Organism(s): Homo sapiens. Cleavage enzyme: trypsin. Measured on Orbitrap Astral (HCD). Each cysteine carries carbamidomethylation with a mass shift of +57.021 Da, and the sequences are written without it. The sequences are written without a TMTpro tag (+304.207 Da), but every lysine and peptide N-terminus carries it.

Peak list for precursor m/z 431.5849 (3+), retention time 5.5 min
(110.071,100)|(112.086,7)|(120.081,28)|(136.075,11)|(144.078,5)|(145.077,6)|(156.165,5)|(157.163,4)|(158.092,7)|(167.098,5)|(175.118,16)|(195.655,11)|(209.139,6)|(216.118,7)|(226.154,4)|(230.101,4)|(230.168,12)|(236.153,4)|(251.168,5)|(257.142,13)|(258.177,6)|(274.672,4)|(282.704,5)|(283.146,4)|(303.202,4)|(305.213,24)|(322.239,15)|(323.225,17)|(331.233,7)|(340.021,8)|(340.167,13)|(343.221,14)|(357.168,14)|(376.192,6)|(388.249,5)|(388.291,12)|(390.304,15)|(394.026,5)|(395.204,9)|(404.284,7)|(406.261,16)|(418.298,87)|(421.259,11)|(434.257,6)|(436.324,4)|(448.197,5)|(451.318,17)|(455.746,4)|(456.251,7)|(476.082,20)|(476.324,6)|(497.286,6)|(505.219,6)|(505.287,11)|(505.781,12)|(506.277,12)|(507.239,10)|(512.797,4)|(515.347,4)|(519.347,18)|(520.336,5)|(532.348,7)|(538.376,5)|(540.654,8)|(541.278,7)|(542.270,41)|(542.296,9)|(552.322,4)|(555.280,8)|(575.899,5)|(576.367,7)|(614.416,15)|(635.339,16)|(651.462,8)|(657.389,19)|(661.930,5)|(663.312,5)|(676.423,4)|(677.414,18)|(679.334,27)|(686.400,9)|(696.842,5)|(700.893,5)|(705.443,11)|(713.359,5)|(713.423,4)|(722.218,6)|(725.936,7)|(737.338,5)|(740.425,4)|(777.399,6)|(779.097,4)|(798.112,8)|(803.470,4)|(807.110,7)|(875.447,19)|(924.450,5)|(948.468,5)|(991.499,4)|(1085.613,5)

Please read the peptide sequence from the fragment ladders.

The neutral mass is 1291.733 Da for the 3+ precursor at m/z 431.5849.

y series, read from the C-terminus, starting from water plus a proton (19.018):
y1 175.118: +156.100 = R
y3 395.204: +220.086 = a gap, perhaps G + Y
y4 542.270: +147.066 = F
y5 679.334: +137.064 = H
y7 875.447: +196.113 = a gap, perhaps P + V
MH+ - last y ion: 417.29 = L/I with the terminal +304.21

b series read N-terminus first; origin at a proton (1.007):
b1 418.298: +417.291 = L/I with the terminal +304.21
b2 515.347: +97.049 = P
b3 614.416: +99.069 = V

Result: LPVHF{220.086}R, incomplete where a mass is shown. Read L as L or I.

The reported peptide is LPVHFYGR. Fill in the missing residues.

220.086: YG, 220.085 by calculation
Calculated mass 1291.736 Da; observed 1291.733 Da.

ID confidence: confident, 99%
Explained peaks: 110.071 -> imm(H); 418.298 -> b1; 542.270 -> y4; 120.081 -> imm(F); 679.334 -> y5; 305.213 -> intact tag; 875.447 -> y7; 175.118 -> y1; 390.304 -> a1; 614.416 -> b3; 340.167 -> y5^2; 136.075 -> imm(Y); 395.204 -> y3; 112.086 -> imm(R-NH3); 158.092 -> y1-NH3; 505.219 -> int HFYG; 448.197 -> int HFY; 515.347 -> b2